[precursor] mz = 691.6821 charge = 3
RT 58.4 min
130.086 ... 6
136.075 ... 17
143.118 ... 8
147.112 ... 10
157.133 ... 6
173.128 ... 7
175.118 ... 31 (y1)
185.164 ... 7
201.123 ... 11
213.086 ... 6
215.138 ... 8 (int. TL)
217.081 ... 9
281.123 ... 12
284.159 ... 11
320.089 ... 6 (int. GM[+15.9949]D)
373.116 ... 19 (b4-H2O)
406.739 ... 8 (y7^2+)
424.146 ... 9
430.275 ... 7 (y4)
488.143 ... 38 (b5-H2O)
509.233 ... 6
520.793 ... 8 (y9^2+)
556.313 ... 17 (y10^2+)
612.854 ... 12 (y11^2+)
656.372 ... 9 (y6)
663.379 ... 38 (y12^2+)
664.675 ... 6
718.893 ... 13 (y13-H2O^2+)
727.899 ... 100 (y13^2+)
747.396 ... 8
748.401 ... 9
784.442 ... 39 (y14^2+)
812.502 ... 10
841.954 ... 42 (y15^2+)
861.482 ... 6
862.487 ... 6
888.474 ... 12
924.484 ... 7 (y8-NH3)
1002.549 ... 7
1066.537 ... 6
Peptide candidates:
1) EGGM[+15.9949]DIETLAVERPEALAR (99%)
Monoisotopic mass: 2072.0208 Da; Error: +1.8 ppm; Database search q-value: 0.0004; Neutral mass: 2072.024 Da

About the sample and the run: The proteins were cleaved with trypsin. Source instrument: Q Exactive.